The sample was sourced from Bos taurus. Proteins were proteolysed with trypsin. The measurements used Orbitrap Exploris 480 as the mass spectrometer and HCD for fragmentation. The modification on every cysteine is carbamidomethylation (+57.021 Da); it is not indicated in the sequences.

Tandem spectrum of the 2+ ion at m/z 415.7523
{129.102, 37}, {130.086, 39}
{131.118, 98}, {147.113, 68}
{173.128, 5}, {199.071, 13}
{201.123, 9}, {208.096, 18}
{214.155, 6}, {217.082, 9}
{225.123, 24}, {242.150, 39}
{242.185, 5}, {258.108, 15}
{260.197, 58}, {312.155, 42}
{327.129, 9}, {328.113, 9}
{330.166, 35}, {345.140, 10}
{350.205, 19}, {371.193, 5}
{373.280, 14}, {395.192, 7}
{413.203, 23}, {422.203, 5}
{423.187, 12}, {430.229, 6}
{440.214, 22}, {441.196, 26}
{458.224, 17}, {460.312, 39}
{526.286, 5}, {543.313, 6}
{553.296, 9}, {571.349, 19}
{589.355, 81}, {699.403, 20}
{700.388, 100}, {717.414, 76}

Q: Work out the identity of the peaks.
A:
y1+ +K 147.113
y2+ +I 260.197
y3+ +L 373.280
y4+ +S 460.312
y5+ +E 589.355
y6+ +Q 717.414
b2+ +LQ 242.150
b3+ +E 371.193
b4+ +S 458.224
y1-H2O+ 129.102
y1-NH3+ 130.086
y2-H2O+ 242.185
y5-H2O+ 571.349
y6-H2O+ 699.403
y6-NH3+ 700.388
y6-H2O++ 350.205
b2-NH3+ 225.123
b4-H2O+ 440.214
b4-NH3+ 441.196
b5-H2O+ 553.296
a2+ 214.155
a4+ 430.229
int(SL-CO) 173.128
int(ES-H2O) 199.071
int(SL) 201.123
int(ES) 217.082
int(QE) 258.108
int(ESL-H2O) 312.155
int(QES-H2O) 327.129
int(ESL) 330.166
int(QES) 345.140

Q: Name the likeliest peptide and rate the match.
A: LQESLIK - near certain

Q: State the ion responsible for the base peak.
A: m/z: 700.388 | Ion: y6-NH3+ | Description: the last 6 residues (QESLIK), charge 1+ after loss of ammonia

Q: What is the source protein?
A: S-arrestin (SAG, P08168), residues 103 to 109 (not unique: other genes encoding it, 1).

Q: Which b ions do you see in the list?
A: b2, b3 and b4.

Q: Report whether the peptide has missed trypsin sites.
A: No.